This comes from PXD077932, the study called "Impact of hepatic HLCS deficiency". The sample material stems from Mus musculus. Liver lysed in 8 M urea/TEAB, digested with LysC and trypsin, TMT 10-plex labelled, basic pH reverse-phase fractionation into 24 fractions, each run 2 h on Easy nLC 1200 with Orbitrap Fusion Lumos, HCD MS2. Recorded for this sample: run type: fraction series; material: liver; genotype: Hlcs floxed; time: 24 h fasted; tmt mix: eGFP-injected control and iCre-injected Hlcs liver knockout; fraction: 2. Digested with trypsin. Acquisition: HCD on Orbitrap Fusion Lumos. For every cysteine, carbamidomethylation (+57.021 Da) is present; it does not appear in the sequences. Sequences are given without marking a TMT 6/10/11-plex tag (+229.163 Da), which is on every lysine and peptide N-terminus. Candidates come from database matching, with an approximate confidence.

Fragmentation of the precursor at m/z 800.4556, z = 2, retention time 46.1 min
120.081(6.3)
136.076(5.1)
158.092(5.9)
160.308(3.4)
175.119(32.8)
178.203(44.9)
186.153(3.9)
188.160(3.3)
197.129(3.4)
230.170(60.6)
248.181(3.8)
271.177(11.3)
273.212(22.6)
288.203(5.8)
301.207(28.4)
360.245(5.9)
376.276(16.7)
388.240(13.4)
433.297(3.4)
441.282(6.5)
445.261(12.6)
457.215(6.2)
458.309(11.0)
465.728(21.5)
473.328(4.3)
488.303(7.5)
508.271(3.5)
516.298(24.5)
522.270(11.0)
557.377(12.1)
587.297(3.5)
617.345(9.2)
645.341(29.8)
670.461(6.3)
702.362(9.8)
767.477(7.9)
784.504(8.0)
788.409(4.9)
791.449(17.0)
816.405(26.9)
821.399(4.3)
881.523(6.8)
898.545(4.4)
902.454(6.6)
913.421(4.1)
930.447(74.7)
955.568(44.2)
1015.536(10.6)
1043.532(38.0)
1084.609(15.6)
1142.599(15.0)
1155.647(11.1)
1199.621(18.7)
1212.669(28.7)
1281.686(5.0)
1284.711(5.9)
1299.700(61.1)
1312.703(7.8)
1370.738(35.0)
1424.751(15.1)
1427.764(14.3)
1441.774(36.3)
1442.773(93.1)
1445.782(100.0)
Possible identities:
1. ASGAEGNNIVGLLR [0.99]
Elemental formula: C65[13C]4H119N20[15N]O22
Precursor mass error: +1.5 ppm
Backbone bonds with an ion: 13 of 13
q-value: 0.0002
Protein match: Hexokinase-4 (Gck, P52792)
Species: Mus musculus
Measured neutral mass: 1598.897 Da
Peak identities:
ion	m/z
y1-NH3	158.092
y1	175.119
whole tag	230.170
y2-NH3	271.177
a1	273.212
y2	288.203
b1	301.207
a2	360.245
b2	388.240
y4-NH3	441.282
b3	445.261
y4	458.309
a4	488.303
b4	516.298
y5	557.377
a5	617.345
b5	645.341
y6	670.461
b6	702.362
y7-NH3	767.477
y7	784.504
a7	788.409
parent-H2O^2+	791.449
b7	816.405
y8-NH3	881.523
y8	898.545
a8	902.454
b8-NH3	913.421
b8	930.447
y9	955.568
a9	1015.536
b9	1043.532
y10	1084.609
b10	1142.599
y11	1155.647
b11	1199.621
y12	1212.669
y13-H2O	1281.686
a12	1284.711
y13	1299.700
b12	1312.703